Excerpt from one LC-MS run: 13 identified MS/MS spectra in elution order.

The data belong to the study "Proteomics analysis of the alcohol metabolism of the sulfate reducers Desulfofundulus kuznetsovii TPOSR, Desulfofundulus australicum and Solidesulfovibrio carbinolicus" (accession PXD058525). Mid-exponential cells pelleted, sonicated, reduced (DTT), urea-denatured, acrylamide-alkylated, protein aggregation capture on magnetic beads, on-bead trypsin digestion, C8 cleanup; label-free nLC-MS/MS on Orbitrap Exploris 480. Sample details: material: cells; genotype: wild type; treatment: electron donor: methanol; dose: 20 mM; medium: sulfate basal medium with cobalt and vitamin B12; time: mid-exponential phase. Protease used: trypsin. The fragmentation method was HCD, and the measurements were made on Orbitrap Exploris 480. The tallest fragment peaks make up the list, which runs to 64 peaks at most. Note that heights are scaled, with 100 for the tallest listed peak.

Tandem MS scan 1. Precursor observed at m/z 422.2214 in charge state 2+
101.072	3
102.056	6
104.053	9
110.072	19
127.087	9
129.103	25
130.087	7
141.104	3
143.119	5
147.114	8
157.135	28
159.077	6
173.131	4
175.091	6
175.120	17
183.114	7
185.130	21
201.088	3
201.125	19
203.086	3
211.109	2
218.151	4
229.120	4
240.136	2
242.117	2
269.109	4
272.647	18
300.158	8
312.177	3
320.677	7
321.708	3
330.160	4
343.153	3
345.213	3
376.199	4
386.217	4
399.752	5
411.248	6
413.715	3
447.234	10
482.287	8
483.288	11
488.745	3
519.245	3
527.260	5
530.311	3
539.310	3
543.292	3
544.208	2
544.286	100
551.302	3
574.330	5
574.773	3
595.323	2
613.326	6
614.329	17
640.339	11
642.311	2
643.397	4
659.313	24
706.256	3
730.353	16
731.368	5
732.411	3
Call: LADPANSR
Posterior probability: 0.99
Molecular formula: C34H58N12O13
Share of listed intensity explained: 46%
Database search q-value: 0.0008
Precursor neutral mass: 842.428 Da
Assignments:
101.072	3	none
102.056	6	none
104.053	9	none
110.072	19	none
127.087	9	none
129.103	25	none
130.087	7	none
141.104	3	none
143.119	5	none
147.114	8	none
157.135	28	a2
159.077	6	none
173.131	4	none
175.091	6	none
175.120	17	y1
183.114	7	none
185.130	21	b2
201.088	3	none
201.125	19	none
203.086	3	none
211.109	2	none
218.151	4	none
229.120	4	none
240.136	2	none
242.117	2	none
269.109	4	none
272.647	18	y5^2
300.158	8	b3
312.177	3	none
320.677	7	none
321.708	3	none
330.160	4	y6^2
343.153	3	none
345.213	3	none
376.199	4	y3
386.217	4	none
399.752	5	none
411.248	6	none
413.715	3	none
447.234	10	y4
482.287	8	none
483.288	11	none
488.745	3	none
519.245	3	none
527.260	5	y5-NH3
530.311	3	none
539.310	3	none
543.292	3	none
544.208	2	none
544.286	100	y5
551.302	3	none
574.330	5	none
574.773	3	none
595.323	2	none
613.326	6	none
614.329	17	none
640.339	11	none
642.311	2	none
643.397	4	none
659.313	24	y6
706.256	3	none
730.353	16	y7
731.368	5	none
732.411	3	none

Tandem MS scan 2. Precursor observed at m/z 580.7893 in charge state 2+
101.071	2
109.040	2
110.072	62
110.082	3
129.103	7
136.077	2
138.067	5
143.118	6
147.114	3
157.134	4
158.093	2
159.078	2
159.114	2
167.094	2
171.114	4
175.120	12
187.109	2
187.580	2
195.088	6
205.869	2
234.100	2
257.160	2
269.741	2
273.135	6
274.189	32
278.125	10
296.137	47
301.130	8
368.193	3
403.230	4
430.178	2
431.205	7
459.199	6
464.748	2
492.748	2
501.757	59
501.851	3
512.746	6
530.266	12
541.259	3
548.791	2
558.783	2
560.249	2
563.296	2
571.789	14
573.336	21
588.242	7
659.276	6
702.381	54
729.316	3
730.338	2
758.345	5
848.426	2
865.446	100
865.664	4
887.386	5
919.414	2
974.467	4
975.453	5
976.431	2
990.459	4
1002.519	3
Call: TGHYEAVEVR
Posterior probability: 0.99
Molecular formula: C50H77N15O17
Share of listed intensity explained: 85%
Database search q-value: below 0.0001
Precursor neutral mass: 1159.564 Da
Assignments:
101.071	2	none
109.040	2	none
110.072	62	imm(H)
110.082	3	none
129.103	7	none
136.077	2	imm(Y)
138.067	5	none
143.118	6	internal-AV-CO
147.114	3	none
157.134	4	none
158.093	2	y1-NH3
159.078	2	b2
159.114	2	none
167.094	2	internal-GH-CO
171.114	4	internal-AV
175.120	12	y1
187.109	2	none
187.580	2	none
195.088	6	internal-GH
205.869	2	none
234.100	2	none
257.160	2	y2-NH3
269.741	2	none
273.135	6	internal-HY-CO
274.189	32	y2
278.125	10	b3-H2O
296.137	47	b3
301.130	8	internal-HY
368.193	3	none
403.230	4	y3
430.178	2	none
431.205	7	a4
459.199	6	b4
464.748	2	none
492.748	2	y8-H2O^2
501.757	59	y8^2
501.851	3	none
512.746	6	none
530.266	12	y9^2
541.259	3	none
548.791	2	none
558.783	2	none
560.249	2	a5
563.296	2	none
571.789	14	parent-H2O^2
573.336	21	y5
588.242	7	b5
659.276	6	b6
702.381	54	y6
729.316	3	none
730.338	2	none
758.345	5	b7
848.426	2	y7-NH3
865.446	100	y7
865.664	4	none
887.386	5	b8
919.414	2	none
974.467	4	none
975.453	5	none
976.431	2	none
990.459	4	none
1002.519	3	y8

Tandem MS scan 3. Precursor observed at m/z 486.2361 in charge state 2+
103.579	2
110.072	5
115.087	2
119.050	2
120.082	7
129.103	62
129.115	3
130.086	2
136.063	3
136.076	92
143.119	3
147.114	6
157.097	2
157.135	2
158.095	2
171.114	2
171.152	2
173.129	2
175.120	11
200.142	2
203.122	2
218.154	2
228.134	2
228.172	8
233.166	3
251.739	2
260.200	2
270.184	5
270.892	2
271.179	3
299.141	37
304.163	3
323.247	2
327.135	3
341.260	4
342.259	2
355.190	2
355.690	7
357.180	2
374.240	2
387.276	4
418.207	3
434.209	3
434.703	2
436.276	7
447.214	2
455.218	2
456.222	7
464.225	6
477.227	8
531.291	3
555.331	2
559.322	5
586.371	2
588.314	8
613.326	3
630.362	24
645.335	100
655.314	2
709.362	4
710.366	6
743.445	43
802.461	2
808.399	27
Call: YYGGLNER
Posterior probability: 0.99
Molecular formula: C43H62N12O14
Share of listed intensity explained: 53%
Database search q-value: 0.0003
Precursor neutral mass: 970.458 Da
Assignments:
103.579	2	none
110.072	5	none
115.087	2	none
119.050	2	none
120.082	7	none
129.103	62	none
129.115	3	imm(R)
130.086	2	none
136.063	3	none
136.076	92	imm(Y)
143.119	3	internal-GL-CO
147.114	6	none
157.097	2	none
157.135	2	none
158.095	2	y1-NH3
171.114	2	internal-GL
171.152	2	none
173.129	2	none
175.120	11	y1
200.142	2	internal-LN-CO
203.122	2	none
218.154	2	none
228.134	2	internal-LN
228.172	8	none
233.166	3	none
251.739	2	none
260.200	2	none
270.184	5	none
270.892	2	none
271.179	3	none
299.141	37	a2
304.163	3	y2
323.247	2	none
327.135	3	b2
341.260	4	none
342.259	2	none
355.190	2	none
355.690	7	none
357.180	2	internal-LNE
374.240	2	none
387.276	4	none
418.207	3	y3
434.209	3	none
434.703	2	none
436.276	7	none
447.214	2	none
455.218	2	none
456.222	7	none
464.225	6	none
477.227	8	parent-H2O^2
531.291	3	y4
555.331	2	none
559.322	5	none
586.371	2	none
588.314	8	y5
613.326	3	none
630.362	24	none
645.335	100	y6
655.314	2	none
709.362	4	none
710.366	6	none
743.445	43	none
802.461	2	none
808.399	27	y7
Likely also present: VKIAGDIVR/2 at m/z 485.81, with b2 228.172, y3 387.276, y5 559.322, y6 630.362, y7 743.445

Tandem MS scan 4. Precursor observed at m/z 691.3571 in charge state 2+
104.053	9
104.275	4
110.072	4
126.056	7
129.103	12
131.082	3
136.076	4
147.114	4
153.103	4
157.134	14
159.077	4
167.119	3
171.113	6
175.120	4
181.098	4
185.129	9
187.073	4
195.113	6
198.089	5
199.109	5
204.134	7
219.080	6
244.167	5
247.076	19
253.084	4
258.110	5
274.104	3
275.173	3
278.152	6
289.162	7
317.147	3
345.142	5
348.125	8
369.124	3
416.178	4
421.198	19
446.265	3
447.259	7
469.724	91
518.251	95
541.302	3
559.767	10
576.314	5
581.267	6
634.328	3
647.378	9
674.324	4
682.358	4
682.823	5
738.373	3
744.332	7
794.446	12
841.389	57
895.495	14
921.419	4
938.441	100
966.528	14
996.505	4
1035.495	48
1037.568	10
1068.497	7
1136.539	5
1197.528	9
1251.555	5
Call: ASGEAATFTVTAAGK
Posterior probability: 0.90
Molecular formula: C59H96N16O22
Share of listed intensity explained: 15%
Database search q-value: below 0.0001
Precursor neutral mass: 1380.700 Da
Assignments:
104.053	9	none
104.275	4	none
110.072	4	none
126.056	7	none
129.103	12	y1-H2O
131.082	3	a2
136.076	4	none
147.114	4	y1
153.103	4	none
157.134	14	none
159.077	4	b2
167.119	3	none
171.113	6	none
175.120	4	none
181.098	4	none
185.129	9	none
187.073	4	none
195.113	6	none
198.089	5	b3-H2O
199.109	5	none
204.134	7	y2
219.080	6	none
244.167	5	none
247.076	19	none
253.084	4	none
258.110	5	none
274.104	3	none
275.173	3	y3
278.152	6	none
289.162	7	none
317.147	3	a4
345.142	5	b4
348.125	8	none
369.124	3	none
416.178	4	b5
421.198	19	none
446.265	3	none
447.259	7	y5
469.724	91	none
518.251	95	none
541.302	3	none
559.767	10	none
576.314	5	none
581.267	6	none
634.328	3	none
647.378	9	y7
674.324	4	none
682.358	4	none
682.823	5	none
738.373	3	none
744.332	7	none
794.446	12	y8
841.389	57	none
895.495	14	y9
921.419	4	none
938.441	100	none
966.528	14	y10
996.505	4	none
1035.495	48	none
1037.568	10	y11
1068.497	7	none
1136.539	5	none
1197.528	9	none
1251.555	5	none
Likely also present: MDTPPPYYENR/2 at m/z 691.81, with y1 175.120, b2 247.076, y2 289.162, b3 348.125, y4 581.267, y5 744.332, y6 841.389, y7 938.441, y8 1035.495, y9 1136.539

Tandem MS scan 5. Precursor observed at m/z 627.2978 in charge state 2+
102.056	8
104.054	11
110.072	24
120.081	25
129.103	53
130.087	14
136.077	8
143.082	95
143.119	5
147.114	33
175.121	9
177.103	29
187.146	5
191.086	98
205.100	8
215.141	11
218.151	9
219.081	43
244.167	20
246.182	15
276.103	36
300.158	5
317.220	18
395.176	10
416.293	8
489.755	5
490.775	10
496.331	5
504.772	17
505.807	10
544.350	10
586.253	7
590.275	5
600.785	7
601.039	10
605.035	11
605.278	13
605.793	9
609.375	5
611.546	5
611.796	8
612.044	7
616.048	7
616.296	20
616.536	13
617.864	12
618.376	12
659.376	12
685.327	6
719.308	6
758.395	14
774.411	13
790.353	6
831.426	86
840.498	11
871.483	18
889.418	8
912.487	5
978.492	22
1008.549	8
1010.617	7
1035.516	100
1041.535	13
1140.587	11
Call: SMGFGDDQVAVK
Posterior probability: 0.99
Molecular formula: C53H84N14O19S
Share of listed intensity explained: 55%
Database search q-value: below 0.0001
Precursor neutral mass: 1252.581 Da
Assignments:
102.056	8	none
104.054	11	imm(M)
110.072	24	none
120.081	25	imm(F)
129.103	53	y1-H2O
130.087	14	y1-NH3
136.077	8	none
143.082	95	none
143.119	5	none
147.114	33	y1
175.121	9	none
177.103	29	internal-GF-CO
187.146	5	none
191.086	98	a2
205.100	8	internal-GF
215.141	11	none
218.151	9	none
219.081	43	b2
244.167	20	none
246.182	15	y2
276.103	36	b3
300.158	5	none
317.220	18	y3
395.176	10	none
416.293	8	y4
489.755	5	y9^2
490.775	10	none
496.331	5	none
504.772	17	none
505.807	10	none
544.350	10	y5
586.253	7	none
590.275	5	none
600.785	7	none
601.039	10	none
605.035	11	none
605.278	13	none
605.793	9	none
609.375	5	none
611.546	5	none
611.796	8	none
612.044	7	none
616.048	7	none
616.296	20	none
616.536	13	none
617.864	12	none
618.376	12	none
659.376	12	y6
685.327	6	none
719.308	6	none
758.395	14	none
774.411	13	y7
790.353	6	none
831.426	86	y8
840.498	11	none
871.483	18	none
889.418	8	none
912.487	5	none
978.492	22	y9
1008.549	8	none
1010.617	7	none
1035.516	100	y10
1041.535	13	none
1140.587	11	none

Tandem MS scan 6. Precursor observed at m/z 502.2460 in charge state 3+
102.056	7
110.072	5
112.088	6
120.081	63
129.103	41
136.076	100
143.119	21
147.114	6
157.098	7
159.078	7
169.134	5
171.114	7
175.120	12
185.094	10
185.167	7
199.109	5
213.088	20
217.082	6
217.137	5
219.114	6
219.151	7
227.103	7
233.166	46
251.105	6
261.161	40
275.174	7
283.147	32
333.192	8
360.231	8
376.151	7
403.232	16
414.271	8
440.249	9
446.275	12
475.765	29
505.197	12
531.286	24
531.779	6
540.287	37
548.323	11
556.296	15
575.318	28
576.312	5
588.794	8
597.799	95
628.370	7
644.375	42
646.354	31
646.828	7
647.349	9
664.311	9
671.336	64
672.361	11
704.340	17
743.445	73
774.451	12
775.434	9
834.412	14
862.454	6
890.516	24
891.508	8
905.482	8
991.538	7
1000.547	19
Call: YFDEASSINFRR
Posterior probability: 0.99
Molecular formula: C67H97N19O21
Share of listed intensity explained: 41%
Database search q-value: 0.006
Precursor neutral mass: 1503.716 Da
Assignments:
102.056	7	imm(E)
110.072	5	none
112.088	6	imm(R-NH3)
120.081	63	imm(F)
129.103	41	none
136.076	100	imm(Y)
143.119	21	none
147.114	6	none
157.098	7	none
159.078	7	internal-AS
169.134	5	none
171.114	7	none
175.120	12	y1
185.094	10	none
185.167	7	none
199.109	5	none
213.088	20	none
217.082	6	none
217.137	5	none
219.114	6	none
219.151	7	none
227.103	7	none
233.166	46	none
251.105	6	none
261.161	40	none
275.174	7	none
283.147	32	a2
333.192	8	none
360.231	8	none
376.151	7	none
403.232	16	none
414.271	8	none
440.249	9	y7^2
446.275	12	none
475.765	29	y8^2
505.197	12	none
531.286	24	y9-H2O^2
531.779	6	none
540.287	37	y9^2
548.323	11	none
556.296	15	none
575.318	28	none
576.312	5	none
588.794	8	y10-H2O^2
597.799	95	y10^2
628.370	7	none
644.375	42	none
646.354	31	none
646.828	7	none
647.349	9	none
664.311	9	none
671.336	64	y11^2
672.361	11	none
704.340	17	none
743.445	73	none
774.451	12	none
775.434	9	none
834.412	14	none
862.454	6	y7-NH3
890.516	24	none
891.508	8	none
905.482	8	none
991.538	7	none
1000.547	19	none
Likely also present: IFVLQGAAGK/2 at m/z 502.30, with y1 147.114, b2 261.161, y3 275.174, b3 360.231, y5 403.232, y7 644.375, y8 743.445, y9 890.516

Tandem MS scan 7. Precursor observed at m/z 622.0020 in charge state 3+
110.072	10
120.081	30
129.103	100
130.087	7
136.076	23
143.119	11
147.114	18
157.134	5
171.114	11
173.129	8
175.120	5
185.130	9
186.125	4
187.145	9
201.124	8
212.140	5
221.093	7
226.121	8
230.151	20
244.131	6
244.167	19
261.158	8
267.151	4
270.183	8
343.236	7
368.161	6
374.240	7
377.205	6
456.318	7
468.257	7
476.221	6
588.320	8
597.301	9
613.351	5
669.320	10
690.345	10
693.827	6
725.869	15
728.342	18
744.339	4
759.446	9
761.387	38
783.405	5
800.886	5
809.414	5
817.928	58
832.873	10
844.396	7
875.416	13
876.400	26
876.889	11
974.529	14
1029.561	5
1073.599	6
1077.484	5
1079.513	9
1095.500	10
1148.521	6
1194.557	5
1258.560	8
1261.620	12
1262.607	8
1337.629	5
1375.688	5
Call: TKLAIEEAERAYDLNK
Posterior probability: 0.90
Molecular formula: C81H134N22O28
Share of listed intensity explained: 45%
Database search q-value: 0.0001
Precursor neutral mass: 1862.984 Da
Assignments:
110.072	10	none
120.081	30	none
129.103	100	y1-H2O
130.087	7	y1-NH3
136.076	23	imm(Y)
143.119	11	none
147.114	18	y1
157.134	5	none
171.114	11	none
173.129	8	none
175.120	5	none
185.130	9	none
186.125	4	none
187.145	9	none
201.124	8	none
212.140	5	b2-H2O
221.093	7	none
226.121	8	none
230.151	20	b2
244.131	6	y2-NH3
244.167	19	none
261.158	8	y2
267.151	4	none
270.183	8	none
343.236	7	b3
368.161	6	none
374.240	7	y3
377.205	6	none
456.318	7	none
468.257	7	none
476.221	6	none
588.320	8	y15^3
597.301	9	none
613.351	5	none
669.320	10	y11^2
690.345	10	none
693.827	6	none
725.869	15	y12^2
728.342	18	none
744.339	4	none
759.446	9	none
761.387	38	y13^2
783.405	5	none
800.886	5	none
809.414	5	y14-NH3^2
817.928	58	y14^2
832.873	10	none
844.396	7	none
875.416	13	none
876.400	26	none
876.889	11	none
974.529	14	none
1029.561	5	none
1073.599	6	none
1077.484	5	none
1079.513	9	none
1095.500	10	none
1148.521	6	none
1194.557	5	none
1258.560	8	none
1261.620	12	none
1262.607	8	none
1337.629	5	y11
1375.688	5	none
Likely also present: ISYDKYGFFM[+15.9949]ESHPK/3 at m/z 622.29, with b2 201.124, y2 244.167, y4 468.257, y5 597.301, y6 744.339, y9 1095.500, y10 1258.560

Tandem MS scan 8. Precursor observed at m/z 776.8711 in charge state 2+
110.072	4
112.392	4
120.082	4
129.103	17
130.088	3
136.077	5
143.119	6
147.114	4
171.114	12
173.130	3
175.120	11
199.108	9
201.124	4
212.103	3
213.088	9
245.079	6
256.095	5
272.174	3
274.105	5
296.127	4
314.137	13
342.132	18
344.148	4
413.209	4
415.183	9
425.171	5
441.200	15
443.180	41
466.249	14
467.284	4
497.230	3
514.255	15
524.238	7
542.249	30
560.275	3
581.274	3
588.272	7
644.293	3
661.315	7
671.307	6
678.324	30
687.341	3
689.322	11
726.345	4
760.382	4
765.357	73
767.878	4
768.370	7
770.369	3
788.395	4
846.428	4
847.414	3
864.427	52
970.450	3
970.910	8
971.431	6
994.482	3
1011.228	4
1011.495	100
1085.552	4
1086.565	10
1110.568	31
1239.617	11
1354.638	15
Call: TPDEVFVSPDYQR
Posterior probability: 0.99
Molecular formula: C69H101N17O24
Share of listed intensity explained: 83%
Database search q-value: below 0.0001
Precursor neutral mass: 1551.728 Da
Assignments:
110.072	4	none
112.392	4	none
120.082	4	imm(F)
129.103	17	none
130.088	3	none
136.077	5	imm(Y)
143.119	6	none
147.114	4	none
171.114	12	a2
173.130	3	none
175.120	11	y1
199.108	9	b2
201.124	4	none
212.103	3	none
213.088	9	internal-PD
245.079	6	internal-DE
256.095	5	none
272.174	3	none
274.105	5	none
296.127	4	b3-H2O
314.137	13	b3
342.132	18	internal-PDE
344.148	4	internal-DEV
413.209	4	none
415.183	9	a4
425.171	5	b4-H2O
441.200	15	internal-PDEV
443.180	41	b4
466.249	14	y3
467.284	4	none
497.230	3	none
514.255	15	a5
524.238	7	b5-H2O
542.249	30	b5
560.275	3	none
581.274	3	y4
588.272	7	internal-PDEVF
644.293	3	none
661.315	7	none
671.307	6	b6-H2O
678.324	30	y5
687.341	3	internal-PDEVFV
689.322	11	b6
726.345	4	y12^2
760.382	4	none
765.357	73	y6
767.878	4	parent-H2O^2
768.370	7	parent-NH3^2
770.369	3	b7-H2O
788.395	4	b7
846.428	4	y7-H2O
847.414	3	none
864.427	52	y7
970.450	3	none
970.910	8	none
971.431	6	none
994.482	3	y8-NH3
1011.228	4	none
1011.495	100	y8
1085.552	4	none
1086.565	10	none
1110.568	31	y9
1239.617	11	y10
1354.638	15	y11

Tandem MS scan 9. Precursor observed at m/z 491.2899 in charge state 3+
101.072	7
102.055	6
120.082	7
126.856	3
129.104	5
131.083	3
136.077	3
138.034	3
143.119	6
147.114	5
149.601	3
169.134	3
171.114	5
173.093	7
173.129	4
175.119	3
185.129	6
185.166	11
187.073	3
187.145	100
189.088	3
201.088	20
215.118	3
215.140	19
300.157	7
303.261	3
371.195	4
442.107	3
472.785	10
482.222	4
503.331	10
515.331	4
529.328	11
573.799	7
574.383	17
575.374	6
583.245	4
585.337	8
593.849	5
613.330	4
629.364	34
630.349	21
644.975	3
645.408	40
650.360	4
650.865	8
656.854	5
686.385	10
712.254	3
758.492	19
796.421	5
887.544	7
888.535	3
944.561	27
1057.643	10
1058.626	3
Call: TIAELGEIAASLRK
Posterior probability: 0.99
Molecular formula: C64H114N18O21
Share of listed intensity explained: 72%
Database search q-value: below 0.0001
Precursor neutral mass: 1470.848 Da
Assignments:
101.072	7	none
102.055	6	imm(E)
120.082	7	none
126.856	3	none
129.104	5	y1-H2O
131.083	3	none
136.077	3	none
138.034	3	none
143.119	6	internal-LG-CO
147.114	5	y1
149.601	3	none
169.134	3	none
171.114	5	internal-LG
173.093	7	internal-AE-CO
173.129	4	none
175.119	3	none
185.129	6	internal-IA
185.166	11	none
187.073	3	internal-GE
187.145	100	a2
189.088	3	none
201.088	20	internal-AE
215.118	3	none
215.140	19	b2
300.157	7	internal-ELG
303.261	3	none
371.195	4	internal-AELG
442.107	3	none
472.785	10	y9^2
482.222	4	none
503.331	10	y4
515.331	4	none
529.328	11	y10^2
573.799	7	none
574.383	17	y5
575.374	6	none
583.245	4	none
585.337	8	y11-NH3^2
593.849	5	y11^2
613.330	4	none
629.364	34	y12^2
630.349	21	none
644.975	3	none
645.408	40	y6
650.360	4	none
650.865	8	none
656.854	5	none
686.385	10	none
712.254	3	none
758.492	19	y7
796.421	5	none
887.544	7	y8
888.535	3	none
944.561	27	y9
1057.643	10	y10
1058.626	3	none

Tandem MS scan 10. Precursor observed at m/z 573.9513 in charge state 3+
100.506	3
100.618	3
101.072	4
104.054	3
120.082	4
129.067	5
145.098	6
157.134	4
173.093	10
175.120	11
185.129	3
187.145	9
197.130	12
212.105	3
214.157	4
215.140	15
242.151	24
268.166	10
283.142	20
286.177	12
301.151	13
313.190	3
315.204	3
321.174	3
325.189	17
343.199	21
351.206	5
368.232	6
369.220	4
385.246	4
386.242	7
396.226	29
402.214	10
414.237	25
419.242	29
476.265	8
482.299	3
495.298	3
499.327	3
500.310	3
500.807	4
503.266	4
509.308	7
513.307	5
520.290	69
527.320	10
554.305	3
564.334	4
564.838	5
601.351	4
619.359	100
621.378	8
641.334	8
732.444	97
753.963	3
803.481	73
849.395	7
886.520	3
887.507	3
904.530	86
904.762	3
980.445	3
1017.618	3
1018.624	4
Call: MRADFIDMVSHEIR
Posterior probability: 0.90
Molecular formula: C73H118N22O22S2
Share of listed intensity explained: 5%
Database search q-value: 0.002
Precursor neutral mass: 1718.832 Da
Assignments:
100.506	3	none
100.618	3	none
101.072	4	none
104.054	3	imm(M)
120.082	4	imm(F)
129.067	5	none
145.098	6	none
157.134	4	none
173.093	10	none
175.120	11	y1
185.129	3	none
187.145	9	none
197.130	12	none
212.105	3	none
214.157	4	none
215.140	15	none
242.151	24	none
268.166	10	none
283.142	20	none
286.177	12	none
301.151	13	none
313.190	3	none
315.204	3	none
321.174	3	y5^2
325.189	17	none
343.199	21	none
351.206	5	none
368.232	6	none
369.220	4	none
385.246	4	none
386.242	7	none
396.226	29	none
402.214	10	none
414.237	25	none
419.242	29	none
476.265	8	none
482.299	3	none
495.298	3	none
499.327	3	none
500.310	3	none
500.807	4	none
503.266	4	none
509.308	7	none
513.307	5	none
520.290	69	none
527.320	10	none
554.305	3	y4
564.334	4	none
564.838	5	none
601.351	4	none
619.359	100	none
621.378	8	none
641.334	8	y5
732.444	97	none
753.963	3	none
803.481	73	none
849.395	7	b7
886.520	3	none
887.507	3	none
904.530	86	none
904.762	3	none
980.445	3	b8
1017.618	3	none
1018.624	4	none
Likely also present: GAITALVTPFR/2 at m/z 573.34, with b2 129.067, b3 242.151, b4 343.199, b5 414.237, y3 419.242, y4 520.290, b6 527.320, y5 619.359, y6 732.444, y7 803.481, y8 904.530, y9 1017.618

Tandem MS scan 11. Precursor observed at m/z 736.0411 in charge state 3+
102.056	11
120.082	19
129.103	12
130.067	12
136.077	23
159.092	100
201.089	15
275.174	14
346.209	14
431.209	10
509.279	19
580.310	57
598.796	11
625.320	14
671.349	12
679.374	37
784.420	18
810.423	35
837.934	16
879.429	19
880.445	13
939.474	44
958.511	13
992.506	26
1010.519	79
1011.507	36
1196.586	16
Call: EPGKGLDEALWAEMVAYAGAK
Posterior probability: 0.90
Molecular formula: C99H152N24O31S
Share of listed intensity explained: 78%
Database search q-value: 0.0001
Precursor neutral mass: 2205.101 Da
Assignments:
102.056	11	a1
120.082	19	none
129.103	12	y1-H2O
130.067	12	none
136.077	23	imm(Y)
159.092	100	imm(W)
201.089	15	internal-EA
275.174	14	y3
346.209	14	y4
431.209	10	none
509.279	19	y5
580.310	57	y6
598.796	11	b11^2
625.320	14	b12-H2O^2
671.349	12	none
679.374	37	y7
784.420	18	none
810.423	35	y8
837.934	16	none
879.429	19	b9-H2O
880.445	13	none
939.474	44	y9
958.511	13	none
992.506	26	b10-H2O
1010.519	79	b10
1011.507	36	none
1196.586	16	b11

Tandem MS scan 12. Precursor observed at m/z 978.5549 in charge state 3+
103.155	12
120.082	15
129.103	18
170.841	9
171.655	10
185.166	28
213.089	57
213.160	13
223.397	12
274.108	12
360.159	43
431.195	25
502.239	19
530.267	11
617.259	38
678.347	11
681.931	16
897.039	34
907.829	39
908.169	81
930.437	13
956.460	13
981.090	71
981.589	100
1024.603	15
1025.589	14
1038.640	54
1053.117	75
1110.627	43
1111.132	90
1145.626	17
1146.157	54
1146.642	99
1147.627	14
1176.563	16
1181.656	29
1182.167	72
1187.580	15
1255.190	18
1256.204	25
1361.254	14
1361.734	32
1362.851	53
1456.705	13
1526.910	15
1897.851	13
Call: VLPDFAADGSPAPVAYPVKPIENLLLAR
Posterior probability: 0.90
Molecular formula: C137H217N33O38
Share of listed intensity explained: 68%
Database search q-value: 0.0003
Precursor neutral mass: 2932.643 Da
Assignments:
103.155	12	none
120.082	15	imm(F)
129.103	18	none
170.841	9	none
171.655	10	none
185.166	28	a2
213.089	57	none
213.160	13	b2
223.397	12	none
274.108	12	none
360.159	43	internal-PDF
431.195	25	internal-PDFA
502.239	19	none
530.267	11	none
617.259	38	internal-PDFAAD
678.347	11	none
681.931	16	y12^2
897.039	34	y16^2
907.829	39	y26^3
908.169	81	y26^3+i
930.437	13	none
956.460	13	none
981.090	71	y18^2
981.589	100	y18^2+i
1024.603	15	y19^2
1025.589	14	none
1038.640	54	y9
1053.117	75	y20^2
1110.627	43	y21^2
1111.132	90	y21^2+i
1145.626	17	none
1146.157	54	y22^2
1146.642	99	none
1147.627	14	none
1176.563	16	none
1181.656	29	y23^2
1182.167	72	y23^2+i
1187.580	15	none
1255.190	18	y24^2
1256.204	25	none
1361.254	14	y26^2
1361.734	32	none
1362.851	53	y12
1456.705	13	none
1526.910	15	none
1897.851	13	none

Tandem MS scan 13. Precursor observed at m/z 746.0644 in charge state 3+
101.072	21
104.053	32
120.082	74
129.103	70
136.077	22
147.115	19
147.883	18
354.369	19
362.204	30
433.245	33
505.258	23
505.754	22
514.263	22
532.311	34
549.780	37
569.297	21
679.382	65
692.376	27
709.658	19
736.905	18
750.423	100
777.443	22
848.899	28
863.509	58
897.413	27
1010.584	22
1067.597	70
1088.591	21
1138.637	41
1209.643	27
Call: QTDGKPASELAAGFIAFVASQK
Posterior probability: 0.99
Molecular formula: C100H158N26O32
Share of listed intensity explained: 76%
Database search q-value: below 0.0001
Precursor neutral mass: 2235.171 Da
Assignments:
101.072	21	a1
104.053	32	none
120.082	74	imm(F)
129.103	70	y1-H2O
136.077	22	none
147.115	19	y1
147.883	18	none
354.369	19	none
362.204	30	y3
433.245	33	y4
505.258	23	b10-H2O^2
505.754	22	b10-NH3^2
514.263	22	b10^2
532.311	34	y5
549.780	37	b11^2
569.297	21	internal-PASELA
679.382	65	y6
692.376	27	none
709.658	19	none
736.905	18	none
750.423	100	y7
777.443	22	none
848.899	28	none
863.509	58	y8
897.413	27	b9-NH3
1010.584	22	y9
1067.597	70	y10
1088.591	21	none
1138.637	41	y11
1209.643	27	none